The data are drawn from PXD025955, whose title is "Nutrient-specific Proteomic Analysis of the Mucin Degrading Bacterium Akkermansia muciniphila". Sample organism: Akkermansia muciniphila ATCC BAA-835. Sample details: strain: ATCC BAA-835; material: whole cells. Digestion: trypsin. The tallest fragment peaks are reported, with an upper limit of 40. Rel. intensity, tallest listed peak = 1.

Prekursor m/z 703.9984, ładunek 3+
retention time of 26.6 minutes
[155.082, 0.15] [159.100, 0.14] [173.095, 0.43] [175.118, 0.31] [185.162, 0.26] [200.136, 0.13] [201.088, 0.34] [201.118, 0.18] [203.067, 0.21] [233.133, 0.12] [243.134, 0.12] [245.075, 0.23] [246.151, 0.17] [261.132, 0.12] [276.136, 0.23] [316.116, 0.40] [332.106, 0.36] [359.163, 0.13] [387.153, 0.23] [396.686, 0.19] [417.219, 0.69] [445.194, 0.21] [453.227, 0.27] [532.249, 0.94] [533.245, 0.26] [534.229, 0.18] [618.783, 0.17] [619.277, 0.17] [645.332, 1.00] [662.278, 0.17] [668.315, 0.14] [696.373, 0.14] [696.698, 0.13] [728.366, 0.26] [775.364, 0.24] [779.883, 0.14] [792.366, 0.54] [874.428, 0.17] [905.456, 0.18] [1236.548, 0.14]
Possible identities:
#1 AEDAFQLVSDELM(ox)LDGNAR | almost certain
Monoisotopic mass: 2108.9684 Da | Mass error: +2.3 ppm | Explained intensity: 82% | Species: Akkermansia muciniphila | Residues whose order the peaks leave open: A1-E2, S9-E11, G16-N17
Assignments:
[155.082, 0.15] [?] [159.100, 0.14] [?] [173.095, 0.43] [a2] [175.118, 0.31] [y1] [185.162, 0.26] [?] [200.136, 0.13] [?] [201.088, 0.34] [b2] [201.118, 0.18] [?] [203.067, 0.21] [int SD] [233.133, 0.12] [?] [243.134, 0.12] [int EL] [245.075, 0.23] [int ED] [246.151, 0.17] [y2] [261.132, 0.12] [?] [276.136, 0.23] [int FQ] [316.116, 0.40] [b3] [332.106, 0.36] [int SDE] [359.163, 0.13] [?] [387.153, 0.23] [b4] [396.686, 0.19] [y7++] [417.219, 0.69] [y4] [445.194, 0.21] [int SDEL] [453.227, 0.27] [y8++] [532.249, 0.94] [y5] [533.245, 0.26] [?] [534.229, 0.18] [b5] [618.783, 0.17] [y11++] [619.277, 0.17] [?] [645.332, 1.00] [y6] [662.278, 0.17] [b6] [668.315, 0.14] [y12++] [696.373, 0.14] [?] [696.698, 0.13] [?] [728.366, 0.26] [y7-CH4SO] [775.364, 0.24] [b7] [779.883, 0.14] [y14-H2O++] [792.366, 0.54] [y7] [874.428, 0.17] [b8] [905.456, 0.18] [y8] [1236.548, 0.14] [y11]